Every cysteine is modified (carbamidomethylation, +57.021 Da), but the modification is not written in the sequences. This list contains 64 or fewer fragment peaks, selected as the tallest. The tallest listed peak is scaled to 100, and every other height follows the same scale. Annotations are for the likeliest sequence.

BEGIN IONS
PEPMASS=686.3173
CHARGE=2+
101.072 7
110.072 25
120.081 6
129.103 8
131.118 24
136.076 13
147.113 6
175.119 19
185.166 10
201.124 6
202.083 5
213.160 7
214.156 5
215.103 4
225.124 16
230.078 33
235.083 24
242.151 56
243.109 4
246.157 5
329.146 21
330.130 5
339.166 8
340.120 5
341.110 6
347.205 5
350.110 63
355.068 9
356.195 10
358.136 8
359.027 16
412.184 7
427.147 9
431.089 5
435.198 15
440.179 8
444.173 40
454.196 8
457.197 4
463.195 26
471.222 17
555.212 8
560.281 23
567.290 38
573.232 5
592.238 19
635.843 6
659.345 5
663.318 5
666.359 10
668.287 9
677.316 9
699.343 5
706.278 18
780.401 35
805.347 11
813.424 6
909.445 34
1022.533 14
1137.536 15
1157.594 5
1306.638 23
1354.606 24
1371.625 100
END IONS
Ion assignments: 1371.63: precursor; 350.11: b3; 567.29: y5; 780.40: y7; 909.45: y8; 463.20: b4; 110.07: Imm-H; 235.08: b2; 560.28: y10-H2O++; 175.12: y1; 592.24: b5; 706.28: b6; 435.20: a4; 1022.53: y9; 136.08: Imm-Y; 805.35: b7; 666.36: y6; 677.32: precursor-H2O++; 246.16: y2; 347.21: y3
Peptide: HN[Ammonia-loss]DLENVGYTAR
Reliability: 75%

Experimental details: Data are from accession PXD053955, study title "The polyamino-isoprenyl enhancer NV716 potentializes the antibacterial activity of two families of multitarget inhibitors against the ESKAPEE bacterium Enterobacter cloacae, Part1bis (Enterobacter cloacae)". The origin of the sample is Enterobacter cloacae. Sample details: strain: ATCC 23355; material: cell lysate; extract: streptavidin enrichment of click-labelled proteins. Proteins were subjected to digestion with trypsin. The experiment used Q Exactive Plus as its mass spectrometer. These are deconvoluted peaks, so an ion of higher charge, the precursor included, can appear at its 1+ m/z.